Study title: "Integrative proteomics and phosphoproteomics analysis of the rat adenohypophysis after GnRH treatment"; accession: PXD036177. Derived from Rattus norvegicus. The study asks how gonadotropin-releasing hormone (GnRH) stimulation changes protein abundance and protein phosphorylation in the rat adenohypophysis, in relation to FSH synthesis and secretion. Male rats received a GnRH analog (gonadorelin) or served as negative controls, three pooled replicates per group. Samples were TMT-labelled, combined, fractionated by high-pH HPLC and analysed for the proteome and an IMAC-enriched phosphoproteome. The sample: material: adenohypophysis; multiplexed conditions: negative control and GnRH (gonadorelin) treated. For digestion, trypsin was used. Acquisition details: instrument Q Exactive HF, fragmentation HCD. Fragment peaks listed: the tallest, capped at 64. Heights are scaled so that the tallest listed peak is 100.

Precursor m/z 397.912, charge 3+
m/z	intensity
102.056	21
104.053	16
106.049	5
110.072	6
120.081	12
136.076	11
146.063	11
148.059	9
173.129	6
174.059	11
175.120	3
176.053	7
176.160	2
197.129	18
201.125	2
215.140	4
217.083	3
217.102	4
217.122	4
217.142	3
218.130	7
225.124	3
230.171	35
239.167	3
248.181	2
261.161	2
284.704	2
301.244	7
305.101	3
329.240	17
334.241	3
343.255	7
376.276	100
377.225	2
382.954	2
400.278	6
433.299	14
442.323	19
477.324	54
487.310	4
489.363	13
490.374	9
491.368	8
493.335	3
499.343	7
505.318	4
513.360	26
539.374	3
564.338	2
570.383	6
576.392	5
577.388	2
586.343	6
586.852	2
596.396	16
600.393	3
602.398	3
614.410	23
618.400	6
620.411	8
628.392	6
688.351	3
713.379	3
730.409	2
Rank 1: [TMT6plex]-LGVEMGK[TMT6plex] [0.98]
Calculated mass: 1190.7099 Da
Matched intensity: 35%
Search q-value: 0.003
Protein: Phosphoribosyl pyrophosphate synthase-associated protein 2 (Prpsap2, O08618)
Location: 42-48
Species: Rattus norvegicus
Measured neutral mass: 1190.714 Da
Marked peaks: imm(E) = 102.056, imm(M) = 104.053, tag ion = 230.171, b1 = 343.255, y1 = 376.276, b2 = 400.278, y2 = 433.299, b3 = 499.343, y3 = 564.338, a4 = 600.393, b4 = 628.392